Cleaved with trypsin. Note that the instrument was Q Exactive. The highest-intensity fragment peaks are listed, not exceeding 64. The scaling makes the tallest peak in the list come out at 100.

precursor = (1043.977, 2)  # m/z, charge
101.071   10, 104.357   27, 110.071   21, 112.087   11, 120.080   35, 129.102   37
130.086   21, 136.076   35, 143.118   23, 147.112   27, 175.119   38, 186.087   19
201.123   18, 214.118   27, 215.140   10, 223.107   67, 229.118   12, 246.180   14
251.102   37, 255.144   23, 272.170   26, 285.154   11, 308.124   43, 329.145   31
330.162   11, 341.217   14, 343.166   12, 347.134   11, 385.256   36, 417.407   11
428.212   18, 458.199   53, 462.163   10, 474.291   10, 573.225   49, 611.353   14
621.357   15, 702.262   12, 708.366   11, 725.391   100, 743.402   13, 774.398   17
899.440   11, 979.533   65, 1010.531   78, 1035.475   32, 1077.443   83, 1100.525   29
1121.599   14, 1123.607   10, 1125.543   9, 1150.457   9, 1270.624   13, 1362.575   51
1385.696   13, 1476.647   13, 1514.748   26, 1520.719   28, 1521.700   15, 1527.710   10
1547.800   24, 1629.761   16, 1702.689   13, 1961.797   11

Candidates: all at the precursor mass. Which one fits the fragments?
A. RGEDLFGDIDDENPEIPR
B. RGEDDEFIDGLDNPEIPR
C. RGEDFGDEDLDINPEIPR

Option B, RGEDDEFIDGLDNPEIPR. A count of matched b and y ions gives 11 for A, 18 for B and 11 for C.

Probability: 0.90
Ion assignments:
y6 725.391
b9 1077.443
y9 1010.531
b4 458.199
b12 1362.575
b5 573.225
y1 175.119
y3 385.256
imm. F 120.080
p-NH3²⁺ 1035.475
y2 272.170
y13 1514.748
y2-NH3 255.144
internal ID-CO 201.123
y14 1629.761
y5 611.353
b13 1476.647
b15 1702.689
y12 1385.696
b3 343.166
internal ID 229.118
b6 702.262
imm. R-NH3 112.087
y6-NH3 708.366
y10 1125.543